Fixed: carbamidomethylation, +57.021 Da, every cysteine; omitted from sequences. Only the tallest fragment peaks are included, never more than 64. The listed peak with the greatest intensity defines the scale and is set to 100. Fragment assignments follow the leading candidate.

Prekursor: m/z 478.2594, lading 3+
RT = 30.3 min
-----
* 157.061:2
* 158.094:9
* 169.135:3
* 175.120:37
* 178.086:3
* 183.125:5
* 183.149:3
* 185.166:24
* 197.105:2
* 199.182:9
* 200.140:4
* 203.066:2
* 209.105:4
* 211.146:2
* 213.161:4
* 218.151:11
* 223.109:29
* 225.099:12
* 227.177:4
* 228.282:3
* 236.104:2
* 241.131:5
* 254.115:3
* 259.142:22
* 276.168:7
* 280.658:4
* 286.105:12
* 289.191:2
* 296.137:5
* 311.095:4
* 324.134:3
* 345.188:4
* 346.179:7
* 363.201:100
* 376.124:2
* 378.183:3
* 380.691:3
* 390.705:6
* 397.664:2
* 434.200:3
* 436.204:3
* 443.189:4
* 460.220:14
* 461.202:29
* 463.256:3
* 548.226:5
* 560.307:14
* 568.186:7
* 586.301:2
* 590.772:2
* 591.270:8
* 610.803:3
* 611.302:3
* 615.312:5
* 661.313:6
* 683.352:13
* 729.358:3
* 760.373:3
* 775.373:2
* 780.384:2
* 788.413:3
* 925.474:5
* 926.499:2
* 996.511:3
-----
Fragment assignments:
mz,ion
218.151,y2
289.191,y3
463.256,y5
560.307,y6
280.658,y6^2
788.413,y8
925.474,y9
996.511,y10
610.803,y12^2
213.161,b2
760.373,b7
380.691,b7^2
200.140,y2-H2O
185.166,a2
611.302,y12^2 13C
Ranked matches: {"VISHAHDLPSSAAK": "99%"}
Mods: none
Chemical formula: C62H101N19O20
Calculated mass: 1431.7470 Da
Stretches of unproven order: V1-I2, S3-H4, A13-K14

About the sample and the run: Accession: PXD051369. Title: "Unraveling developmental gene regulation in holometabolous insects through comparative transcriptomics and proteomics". Source organism: Bombyx mori. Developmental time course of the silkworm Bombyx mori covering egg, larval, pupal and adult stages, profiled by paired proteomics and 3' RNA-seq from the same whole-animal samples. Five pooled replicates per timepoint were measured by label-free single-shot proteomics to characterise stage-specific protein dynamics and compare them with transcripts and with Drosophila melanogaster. Conditions of this sample: material: whole animal; time: egg, freshly laid (white); stage: egg. Protease used: trypsin. The instrument in this experiment was Orbitrap Exploris 480; ions were fragmented by HCD.